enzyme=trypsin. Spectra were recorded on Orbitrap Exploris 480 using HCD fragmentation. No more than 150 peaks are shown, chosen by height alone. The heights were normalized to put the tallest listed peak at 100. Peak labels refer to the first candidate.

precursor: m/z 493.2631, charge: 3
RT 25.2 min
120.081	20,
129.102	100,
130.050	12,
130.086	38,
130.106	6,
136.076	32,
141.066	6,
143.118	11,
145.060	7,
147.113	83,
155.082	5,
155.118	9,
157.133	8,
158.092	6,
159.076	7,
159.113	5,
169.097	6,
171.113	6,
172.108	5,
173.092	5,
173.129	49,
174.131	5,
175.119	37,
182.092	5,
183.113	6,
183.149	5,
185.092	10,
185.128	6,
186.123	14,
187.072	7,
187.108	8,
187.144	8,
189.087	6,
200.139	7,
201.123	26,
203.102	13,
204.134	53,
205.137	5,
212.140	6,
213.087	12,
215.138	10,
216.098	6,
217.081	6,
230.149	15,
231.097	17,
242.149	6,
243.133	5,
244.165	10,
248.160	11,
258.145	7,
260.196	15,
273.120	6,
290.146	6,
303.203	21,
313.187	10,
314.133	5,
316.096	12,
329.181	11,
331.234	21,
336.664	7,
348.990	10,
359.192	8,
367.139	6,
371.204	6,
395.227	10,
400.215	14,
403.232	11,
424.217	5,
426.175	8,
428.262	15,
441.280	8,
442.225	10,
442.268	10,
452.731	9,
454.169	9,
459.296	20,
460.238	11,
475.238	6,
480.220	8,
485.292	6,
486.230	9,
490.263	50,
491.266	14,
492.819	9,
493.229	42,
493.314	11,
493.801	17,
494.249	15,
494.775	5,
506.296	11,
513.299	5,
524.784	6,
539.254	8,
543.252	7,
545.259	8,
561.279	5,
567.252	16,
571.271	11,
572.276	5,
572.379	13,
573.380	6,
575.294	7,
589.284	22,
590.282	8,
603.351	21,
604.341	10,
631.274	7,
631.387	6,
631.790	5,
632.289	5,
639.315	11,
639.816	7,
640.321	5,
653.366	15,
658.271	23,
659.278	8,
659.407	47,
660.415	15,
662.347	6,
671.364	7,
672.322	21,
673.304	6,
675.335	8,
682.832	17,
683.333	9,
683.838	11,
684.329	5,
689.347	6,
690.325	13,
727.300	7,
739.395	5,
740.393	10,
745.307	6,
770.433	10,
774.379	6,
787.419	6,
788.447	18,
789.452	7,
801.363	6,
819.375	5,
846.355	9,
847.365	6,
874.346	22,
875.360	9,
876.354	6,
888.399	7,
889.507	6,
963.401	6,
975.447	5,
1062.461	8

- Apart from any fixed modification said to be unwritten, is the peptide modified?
  The answer is no.

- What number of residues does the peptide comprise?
  13 amino acid residues.

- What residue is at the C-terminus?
  Residue: lysine (K).

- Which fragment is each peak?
  147.113 [y(1) +K], 260.196 [y(2) +L], 331.234 [y(3) +A], 459.296 [y(4) +Q], 572.379 [y(5) +L], 659.407 [y(6) +S], 788.447 [y(7) +E], 889.507 [y(8) +T], 675.335 [y(12) 2+], 230.149 [b(2) +KT], 359.192 [b(3) +E], 460.238 [b(4) +T], 589.284 [b(5) +E], 690.325 [b(6) +T], 819.375 [b(7) +E], 129.102 [y(1)-H2O], 130.086 [y(1)-NH3], 441.280 [y(4)-H2O], 442.268 [y(4)-NH3], 770.433 [y(7)-H2O], 212.140 [b(2)-H2O], 442.225 [b(4)-H2O], 571.271 [b(5)-H2O], 672.322 [b(6)-H2O], 673.304 [b(6)-NH3], 336.664 [b(6)-H2O 2+], 801.363 [b(7)-H2O], 888.399 [b(8)-H2O], 739.395 [precursor 2+], 313.187 [LQA internal], 329.181 [SLQ internal], 130.106 [y(1)-H2O iso1], 572.276 [b(5)-H2O iso1], 573.380 [y(5) iso1], 660.415 [y(6) iso1], 789.452 [y(7) iso1]

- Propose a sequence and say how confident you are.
  KTETETESLQALK [99%]
Probable co-eluting peptide: RVDDGDSEISLDR, 3+, precursor 492.90. Ions: 175.119 [y(1)], 290.146 [y(2)], 371.204 [b(3)], 403.232 [y(3)], 486.230 [b(4)], 490.263 [y(4)], 543.252 [b(5)], 745.307 [b(7)]